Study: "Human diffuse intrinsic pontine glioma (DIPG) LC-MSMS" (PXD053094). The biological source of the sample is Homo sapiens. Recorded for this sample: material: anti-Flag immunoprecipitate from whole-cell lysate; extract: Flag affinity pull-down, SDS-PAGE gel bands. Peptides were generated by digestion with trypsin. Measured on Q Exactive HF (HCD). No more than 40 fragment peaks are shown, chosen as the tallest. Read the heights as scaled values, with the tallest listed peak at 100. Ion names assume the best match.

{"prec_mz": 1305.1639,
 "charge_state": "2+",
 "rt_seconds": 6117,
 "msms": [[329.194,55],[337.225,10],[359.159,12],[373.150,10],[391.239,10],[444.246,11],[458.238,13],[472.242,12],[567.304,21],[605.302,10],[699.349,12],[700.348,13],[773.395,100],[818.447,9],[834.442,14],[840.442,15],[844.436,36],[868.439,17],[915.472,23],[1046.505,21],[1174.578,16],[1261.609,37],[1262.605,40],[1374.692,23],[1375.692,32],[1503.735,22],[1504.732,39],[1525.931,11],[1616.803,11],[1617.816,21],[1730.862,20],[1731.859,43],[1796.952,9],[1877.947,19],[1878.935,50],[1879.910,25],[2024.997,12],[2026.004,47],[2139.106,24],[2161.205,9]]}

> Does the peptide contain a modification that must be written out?
None.

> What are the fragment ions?
- 329.19: y3+ +PGR
- 458.24: y4+ +E
- 605.30: y5+ +F
- 773.40: y7+ +PA
- 844.44: y8+ +A
- 915.47: y9+ +A
- 1046.51: y10+ +M
- 1174.58: y11+ +Q
- 1261.61: y12+ +S
- 1374.69: y13+ +L
- 1503.74: y14+ +E
- 1616.80: y15+ +L
- 1730.86: y16+ +N
- 1877.95: y17+ +F
- 2025.00: y18+ +F
- 359.16: b4+
- 472.24: b5+ +I
- 444.25: a5+
- 1262.61: y12+ isotope
- 1375.69: y13+ isotope
- 1504.73: y14+ isotope
- 1617.82: y15+ isotope

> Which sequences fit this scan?
ATEGILFFNLELSQMAAPAFEPGR - firm

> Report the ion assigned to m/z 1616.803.
m/z 1616.803 is due to y15+, that is, the last 15 residues (LELSQMAAPAFEPGR), charge 1+.